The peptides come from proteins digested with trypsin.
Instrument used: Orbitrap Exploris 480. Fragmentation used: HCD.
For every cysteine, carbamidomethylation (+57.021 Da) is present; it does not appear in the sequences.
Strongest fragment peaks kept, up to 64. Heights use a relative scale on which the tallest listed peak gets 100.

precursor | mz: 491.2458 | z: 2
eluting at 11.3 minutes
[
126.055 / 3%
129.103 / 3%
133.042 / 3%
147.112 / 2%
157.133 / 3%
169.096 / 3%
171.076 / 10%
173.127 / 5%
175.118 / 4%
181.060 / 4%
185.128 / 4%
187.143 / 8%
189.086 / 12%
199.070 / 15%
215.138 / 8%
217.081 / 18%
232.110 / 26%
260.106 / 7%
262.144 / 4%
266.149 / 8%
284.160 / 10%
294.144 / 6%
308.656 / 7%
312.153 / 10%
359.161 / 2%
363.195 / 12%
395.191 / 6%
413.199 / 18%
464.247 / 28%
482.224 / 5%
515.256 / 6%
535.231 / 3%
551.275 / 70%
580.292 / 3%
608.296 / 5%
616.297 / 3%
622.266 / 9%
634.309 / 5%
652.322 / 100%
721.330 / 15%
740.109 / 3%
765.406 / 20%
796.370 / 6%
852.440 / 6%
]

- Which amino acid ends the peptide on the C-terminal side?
  The residue is arginine (R).

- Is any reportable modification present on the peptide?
  No.

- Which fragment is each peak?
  [(175.12, "y1 +R"), (363.20, "y3 +TS"), (464.25, "y4 +T"), (551.28, "y5 +S"), (652.32, "y6 +T"), (765.41, "y7 +I"), (852.44, "y8 +S"), (217.08, "b2 +ES"), (634.31, "y6-H2O"), (199.07, "b2-H2O"), (312.15, "b3-H2O"), (413.20, "b4-H2O"), (189.09, "a2"), (187.14, "internal-IT-CO"), (215.14, "internal-IT")]

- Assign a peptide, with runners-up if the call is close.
  ESITSTTSR (0.99)